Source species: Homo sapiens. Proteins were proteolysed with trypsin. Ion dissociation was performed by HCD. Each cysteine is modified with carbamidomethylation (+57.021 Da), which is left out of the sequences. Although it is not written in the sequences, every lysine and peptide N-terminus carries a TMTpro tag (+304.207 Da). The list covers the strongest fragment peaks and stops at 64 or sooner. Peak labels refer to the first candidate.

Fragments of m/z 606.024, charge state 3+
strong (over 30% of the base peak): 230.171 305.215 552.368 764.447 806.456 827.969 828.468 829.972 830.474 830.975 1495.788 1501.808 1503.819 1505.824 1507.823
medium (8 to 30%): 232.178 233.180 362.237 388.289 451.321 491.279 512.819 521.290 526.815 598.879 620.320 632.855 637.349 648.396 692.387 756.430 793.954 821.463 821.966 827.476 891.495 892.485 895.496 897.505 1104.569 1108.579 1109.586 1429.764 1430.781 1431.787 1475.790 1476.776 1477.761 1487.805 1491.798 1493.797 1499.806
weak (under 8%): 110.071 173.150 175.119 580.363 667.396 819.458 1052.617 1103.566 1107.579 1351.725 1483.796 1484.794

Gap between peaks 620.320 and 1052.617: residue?
The gap equals 432.297 and corresponds to lysine (K) with a TMTpro tag, which has a residue mass of 432.302.

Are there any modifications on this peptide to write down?
No modifications to list.

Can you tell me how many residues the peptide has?
Number of residues: 8.

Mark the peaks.
451.321 is y1, 552.368 is y2, 667.396 is y3, 764.447 is y4, 598.879 is y5 2+, 362.237 is b1, 491.279 is b2, 620.320 is b3, 1052.617 is b4, 526.815 is b4 2+, 632.855 is b6 2+, 305.215 is cleaved tag

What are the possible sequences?
GEEKPDTK
Probability: 0.99

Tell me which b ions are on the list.
b1, b2, b3, b4 and b6.

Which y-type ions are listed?
y1, y2, y3, y4 and y5.

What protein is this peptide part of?
Protein CASC3 (CASC3, O15234), residues 132 to 139.

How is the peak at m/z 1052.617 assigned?
At m/z 1052.617: b4, corresponding to the first 4 residues (GEEK), charge 1+.